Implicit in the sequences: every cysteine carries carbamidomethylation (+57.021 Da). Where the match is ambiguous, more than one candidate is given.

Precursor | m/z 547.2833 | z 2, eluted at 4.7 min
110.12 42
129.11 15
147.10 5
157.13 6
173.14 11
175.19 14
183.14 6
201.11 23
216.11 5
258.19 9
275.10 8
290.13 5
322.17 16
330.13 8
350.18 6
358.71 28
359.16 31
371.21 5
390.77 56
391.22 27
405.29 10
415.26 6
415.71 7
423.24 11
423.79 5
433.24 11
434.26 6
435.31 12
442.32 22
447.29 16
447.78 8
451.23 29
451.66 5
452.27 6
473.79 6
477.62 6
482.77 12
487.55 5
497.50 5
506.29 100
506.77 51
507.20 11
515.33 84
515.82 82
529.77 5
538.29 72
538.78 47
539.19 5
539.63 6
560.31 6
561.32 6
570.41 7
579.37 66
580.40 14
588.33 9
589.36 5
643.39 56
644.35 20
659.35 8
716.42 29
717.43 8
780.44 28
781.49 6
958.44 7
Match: EAIHHAIM[Oxidation]R
Estimated confidence: very strong, 99%
Theoretical neutral mass: 1092.5498 Da | Mass error: +2.0 ppm | Bond coverage: 8 of 8 | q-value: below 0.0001 | Species: Nitrosopumilus maritimus | Precursor neutral mass: 1092.552 Da
Peak annotations:
| m/z | ion |
|---|---|
| 506.29 | y4 |
| 538.29 | precursor-H2O 2+ |
| 390.77 | y6 2+ |
| 643.39 | y5 |
| 110.12 | imm(H) |
| 451.23 | b4 |
| 780.44 | y6 |
| 201.11 | b2 |
| 644.35 | y5 13C |
| 322.17 | y2 |
| 447.29 | y7 2+ |
| 175.19 | y1 |
| 435.31 | y3 |
| 482.77 | y8 2+ |
| 173.14 | a2 |
| 423.24 | a4 |
| 433.24 | b4-H2O |
| 588.33 | b5 |
| 659.35 | b6 |
| 570.41 | b5-H2O |
| 183.14 | b2-H2O |
| 560.31 | a5 |
| 781.49 | y6 13C |
| 157.13 | y1-H2O |

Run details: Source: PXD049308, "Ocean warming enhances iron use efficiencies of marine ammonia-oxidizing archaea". Sample: Nitrosopumilus maritimus SCM1. Cleaved with trypsin. Spectra were acquired on Orbitrap Fusion. MS2 resolution: low (0.5 m/z tolerance).